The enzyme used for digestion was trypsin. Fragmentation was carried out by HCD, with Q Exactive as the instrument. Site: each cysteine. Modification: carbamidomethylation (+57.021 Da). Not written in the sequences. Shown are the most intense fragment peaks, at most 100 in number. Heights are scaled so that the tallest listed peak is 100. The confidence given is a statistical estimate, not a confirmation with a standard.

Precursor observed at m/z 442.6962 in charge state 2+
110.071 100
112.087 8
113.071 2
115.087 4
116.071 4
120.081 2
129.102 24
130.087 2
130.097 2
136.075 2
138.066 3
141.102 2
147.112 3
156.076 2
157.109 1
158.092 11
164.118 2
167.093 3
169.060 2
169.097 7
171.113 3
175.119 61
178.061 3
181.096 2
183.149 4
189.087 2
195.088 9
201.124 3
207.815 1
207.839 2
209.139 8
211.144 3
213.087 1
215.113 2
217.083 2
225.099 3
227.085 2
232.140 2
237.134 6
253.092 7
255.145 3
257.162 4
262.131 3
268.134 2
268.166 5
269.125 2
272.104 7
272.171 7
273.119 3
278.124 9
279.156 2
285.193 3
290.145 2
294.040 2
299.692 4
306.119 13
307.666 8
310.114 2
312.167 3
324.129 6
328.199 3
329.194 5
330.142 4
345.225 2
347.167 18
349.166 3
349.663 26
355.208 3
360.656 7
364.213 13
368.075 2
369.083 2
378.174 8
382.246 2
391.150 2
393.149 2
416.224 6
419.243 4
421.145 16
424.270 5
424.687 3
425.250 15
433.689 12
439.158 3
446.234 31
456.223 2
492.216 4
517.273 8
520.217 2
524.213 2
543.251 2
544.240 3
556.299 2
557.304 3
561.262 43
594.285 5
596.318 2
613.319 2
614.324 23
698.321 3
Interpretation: EGHDVGDR [high, 99%]
Modifications: none; Chemical formula: C34H53N13O15; Calculated mass: 883.3784 Da; Precursor error: -0.6 ppm; Explained intensity: 58%; Cleavage: one end was not made by the enzyme; Stretches of unproven order: none
Explained peaks:
* 110.071 = immonium H
* 112.087 = immonium R-NH3
* 157.109 = y1-H2O
* 158.092 = y1-NH3
* 167.093 = internal GH-CO
* 169.060 = b2-H2O
* 175.119 = y1
* 195.088 = internal GH
* 225.099 = internal HD-CO
* 253.092 = internal HD
* 273.119 = y2-NH3
* 290.145 = y2
* 306.119 = b3-H2O
* 310.114 = internal GHD
* 324.129 = b3
* 330.142 = y3-NH3
* 347.167 = y3
* 349.663 = y6^2
* 378.174 = y7^2
* 421.145 = b4-H2O
* 433.689 = prec-H2O^2
* 439.158 = b4
* 446.234 = y4
* 520.217 = b5-H2O
* 543.251 = y5-H2O
* 544.240 = y5-NH3
* 561.262 = y5
* 698.321 = y6